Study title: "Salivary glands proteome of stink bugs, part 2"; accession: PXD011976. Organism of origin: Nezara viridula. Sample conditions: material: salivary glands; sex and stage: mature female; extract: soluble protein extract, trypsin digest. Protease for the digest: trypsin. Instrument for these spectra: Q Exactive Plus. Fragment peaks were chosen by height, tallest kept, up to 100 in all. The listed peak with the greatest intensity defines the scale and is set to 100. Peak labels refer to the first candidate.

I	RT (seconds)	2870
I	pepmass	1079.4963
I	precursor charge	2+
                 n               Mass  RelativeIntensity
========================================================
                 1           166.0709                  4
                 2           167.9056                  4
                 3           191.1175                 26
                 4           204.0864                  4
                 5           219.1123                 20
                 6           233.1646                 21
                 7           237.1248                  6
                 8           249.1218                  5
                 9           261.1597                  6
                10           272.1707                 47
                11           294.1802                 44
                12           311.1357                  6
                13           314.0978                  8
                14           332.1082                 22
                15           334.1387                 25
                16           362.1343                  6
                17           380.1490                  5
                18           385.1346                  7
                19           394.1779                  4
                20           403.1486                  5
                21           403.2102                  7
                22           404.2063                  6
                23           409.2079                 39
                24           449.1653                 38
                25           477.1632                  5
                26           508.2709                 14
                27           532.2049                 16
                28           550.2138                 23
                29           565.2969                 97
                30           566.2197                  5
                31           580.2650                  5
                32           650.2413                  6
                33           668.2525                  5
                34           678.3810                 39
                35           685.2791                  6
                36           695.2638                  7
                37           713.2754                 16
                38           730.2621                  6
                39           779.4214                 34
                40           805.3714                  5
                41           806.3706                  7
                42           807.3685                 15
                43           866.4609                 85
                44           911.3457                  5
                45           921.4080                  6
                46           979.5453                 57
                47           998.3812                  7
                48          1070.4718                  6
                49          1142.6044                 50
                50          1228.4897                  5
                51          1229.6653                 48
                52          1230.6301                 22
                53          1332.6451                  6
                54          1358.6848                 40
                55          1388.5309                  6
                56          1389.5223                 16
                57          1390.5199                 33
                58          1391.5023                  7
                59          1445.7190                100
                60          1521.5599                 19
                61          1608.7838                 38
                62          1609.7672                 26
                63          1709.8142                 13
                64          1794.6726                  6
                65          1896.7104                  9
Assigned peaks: y2 (294.1802) | y3 (409.2079) | y4 (508.2709) | y5 (565.2969) | y6 (678.3810) | y7 (779.4214) | y8 (866.4609) | y9 (979.5453) | y10 (1142.6044) | y12 (1358.6848) | y13 (1445.7190) | y14 (1608.7838) | y15 (1709.8142) | b2 (219.1123) | b3 (334.1387) | b4 (449.1653) | b5 (550.2138) | b6 (713.2754) | b5-H2O (532.2049) | b6-H2O (695.2638) | b8-H2O (911.3457) | b9-H2O (998.3812) | a2 (191.1175) | a6 (685.2791) | internal DDT-H2O (314.0978) | internal DDT (332.1082)
Best hit: FADDTYSESYISTIGVDFK
Match probability: 99%
Calculated monoisotopic mass: 2156.9790 Da
Precursor mass error: -0.4 ppm
Matched intensity: 68%
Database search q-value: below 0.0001
Order not shown by the fragments: F1-A2, E8-S9, F18-K19